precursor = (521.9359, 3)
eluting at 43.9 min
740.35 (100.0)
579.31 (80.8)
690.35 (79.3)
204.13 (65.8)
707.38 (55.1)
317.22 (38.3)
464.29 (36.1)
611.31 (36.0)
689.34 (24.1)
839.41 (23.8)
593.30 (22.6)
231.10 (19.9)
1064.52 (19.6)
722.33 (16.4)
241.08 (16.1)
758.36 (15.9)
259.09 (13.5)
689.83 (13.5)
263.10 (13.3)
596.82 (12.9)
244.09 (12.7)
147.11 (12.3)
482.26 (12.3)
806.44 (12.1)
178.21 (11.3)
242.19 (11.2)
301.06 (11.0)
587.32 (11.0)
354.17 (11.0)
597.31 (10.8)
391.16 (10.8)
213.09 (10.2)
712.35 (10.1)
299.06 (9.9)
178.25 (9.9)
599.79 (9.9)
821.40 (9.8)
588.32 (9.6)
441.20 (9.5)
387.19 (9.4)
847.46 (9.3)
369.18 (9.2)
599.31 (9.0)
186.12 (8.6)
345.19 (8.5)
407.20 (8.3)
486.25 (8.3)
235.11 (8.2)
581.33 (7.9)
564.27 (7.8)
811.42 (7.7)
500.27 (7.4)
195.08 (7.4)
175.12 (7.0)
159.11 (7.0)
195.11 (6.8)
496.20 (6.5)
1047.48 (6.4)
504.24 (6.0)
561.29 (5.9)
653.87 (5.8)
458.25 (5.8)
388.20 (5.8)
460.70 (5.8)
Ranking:
1) EELKEEVQDFLGK	99%
PTMs: none; Molecular formula: C69H110N16O25; Monoisotopic mass: 1562.7828 Da; Explained intensity: 70%; Backbone bonds with an ion: 10 of 12; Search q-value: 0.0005; Precursor neutral mass: 1562.786 Da
Matched peaks:
740.35 (100.0) [b6-H2O]
579.31 (80.8) [y5]
690.35 (79.3) [y6-NH3]
204.13 (65.8) [y2]
707.38 (55.1) [y6]
317.22 (38.3) [y3]
464.29 (36.1) [y4]
611.31 (36.0) [b5-H2O]
689.34 (24.1) [?]
839.41 (23.8) [b7-H2O]
593.30 (22.6) [?]
231.10 (19.9) [a2]
1064.52 (19.6) [y9]
722.33 (16.4) [?]
241.08 (16.1) [b2-H2O]
758.36 (15.9) [b6]
259.09 (13.5) [b2]
689.83 (13.5) [?]
263.10 (13.3) [DF internal]
596.82 (12.9) [y10++]
244.09 (12.7) [QD internal]
147.11 (12.3) [y1]
482.26 (12.3) [b4-H2O]
806.44 (12.1) [y7]
178.21 (11.3) [?]
242.19 (11.2) [LK internal]
301.06 (11.0) [?]
587.32 (11.0) [?]
354.17 (11.0) [b3-H2O]
597.31 (10.8) [?]
391.16 (10.8) [QDF internal]
213.09 (10.2) [?]
712.35 (10.1) [?]
299.06 (9.9) [?]
178.25 (9.9) [?]
599.79 (9.9) [?]
821.40 (9.8) [?]
588.32 (9.6) [?]
441.20 (9.5) [?]
387.19 (9.4) [KEE internal]
847.46 (9.3) [?]
369.18 (9.2) [?]
599.31 (9.0) [?]
186.12 (8.6) [y2-H2O]
345.19 (8.5) [y6-H2O++]
407.20 (8.3) [?]
486.25 (8.3) [?]
235.11 (8.2) [DF-CO internal]
581.33 (7.9) [?]
564.27 (7.8) [?]
811.42 (7.7) [?]
500.27 (7.4) [b4]
195.08 (7.4) [?]
175.12 (7.0) [?]
159.11 (7.0) [y3++]
195.11 (6.8) [?]
496.20 (6.5) [?]
1047.48 (6.4) [y9-NH3]
504.24 (6.0) [QDFL internal]
561.29 (5.9) [?]
653.87 (5.8) [?]
458.25 (5.8) [?]
388.20 (5.8) [?]
460.70 (5.8) [?]

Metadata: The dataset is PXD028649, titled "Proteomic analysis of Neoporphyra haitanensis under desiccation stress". Taxon: Pyropia haitanensis. The study asks how the intertidal red alga Neoporphyra haitanensis responds at the protein level to desiccation and rehydration cycling. Thalli were air-dried to set relative water contents and then rehydrated. These runs compare fully hydrated thalli with thalli dried to 5% relative water content, using label-free proteomics. Recorded for this sample: material: thalli; treatment: desiccation to 5% relative water content. Peptides were produced with trypsin as the protease. Instrument: Orbitrap Fusion Lumos; fragmentation: HCD.